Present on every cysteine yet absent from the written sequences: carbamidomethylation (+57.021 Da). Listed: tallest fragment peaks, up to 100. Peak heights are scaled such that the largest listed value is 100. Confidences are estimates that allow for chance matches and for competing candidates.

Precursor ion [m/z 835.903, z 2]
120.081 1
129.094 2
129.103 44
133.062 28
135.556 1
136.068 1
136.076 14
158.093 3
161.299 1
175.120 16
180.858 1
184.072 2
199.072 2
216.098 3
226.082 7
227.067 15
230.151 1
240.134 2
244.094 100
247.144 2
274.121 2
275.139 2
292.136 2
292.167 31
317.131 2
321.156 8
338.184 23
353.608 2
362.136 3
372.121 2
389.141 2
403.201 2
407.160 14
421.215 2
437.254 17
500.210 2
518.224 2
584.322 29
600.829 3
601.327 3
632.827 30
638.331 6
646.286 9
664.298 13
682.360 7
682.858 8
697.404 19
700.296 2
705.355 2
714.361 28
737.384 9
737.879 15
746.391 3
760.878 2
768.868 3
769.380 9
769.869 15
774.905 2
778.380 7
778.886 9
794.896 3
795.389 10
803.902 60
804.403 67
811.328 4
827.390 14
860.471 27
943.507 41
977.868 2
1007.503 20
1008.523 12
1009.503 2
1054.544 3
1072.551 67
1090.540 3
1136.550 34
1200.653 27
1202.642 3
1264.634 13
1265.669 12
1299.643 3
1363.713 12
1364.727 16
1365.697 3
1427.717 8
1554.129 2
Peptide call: DQYKEM(ox)YLFVYR
Conf.: secure
Not ruled out: n/a
PTMs: oxidation on M6
Elemental formula: C78H111N17O22S
Calculated monoisotopic mass: 1669.7810 Da
Share of listed intensity explained: 81%
Protein's organism: Homo sapiens
Neutral mass: 1669.791 Da
Fragment annotation:
| m/z | ion |
|---|---|
| 120.081 | immonium F |
| 136.076 | immonium Y |
| 158.093 | y1-NH3 |
| 175.120 | y1 |
| 216.098 | a2 |
| 226.082 | b2-H2O |
| 227.067 | b2-NH3 |
| 244.094 | b2 |
| 247.144 | int. FV |
| 292.167 | int. YK |
| 321.156 | y2-NH3 |
| 338.184 | y2 |
| 407.160 | b3 |
| 437.254 | y3 |
| 518.224 | b4-NH3 |
| 584.322 | y4 |
| 600.829 | y9-CH4SO(2+) |
| 601.327 | y9-CH4SO(2+)+i |
| 632.827 | y9(2+) |
| 646.286 | b5-H2O |
| 664.298 | b5 |
| 682.360 | y10-CH4SO(2+) |
| 682.858 | y10-CH4SO(2+)+i |
| 697.404 | y5 |
| 705.355 | y10-H2O(2+) |
| 714.361 | y10(2+) |
| 746.391 | y11-CH4SO(2+) |
| 769.380 | y11-H2O(2+) |
| 769.869 | y11-NH3(2+) |
| 778.380 | y11(2+) |
| 778.886 | y11(2+)+i |
| 803.902 | parent-CH4SO(2+) |
| 804.403 | parent-CH4SO(2+)+i |
| 811.328 | b6 |
| 827.390 | parent-NH3(2+) |
| 860.471 | y6 |
| 943.507 | y7-CH4SO |
| 1007.503 | y7 |
| 1072.551 | y8-CH4SO |
| 1136.550 | y8 |
| 1200.653 | y9-CH4SO |
| 1264.634 | y9 |
| 1363.713 | y10-CH4SO |
| 1364.727 | y10-CH4SO+i |
| 1427.717 | y10 |

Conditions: The sample analysed here came from Homo sapiens. Proteolytic enzyme: trypsin. The technique used to fragment the peptides was HCD.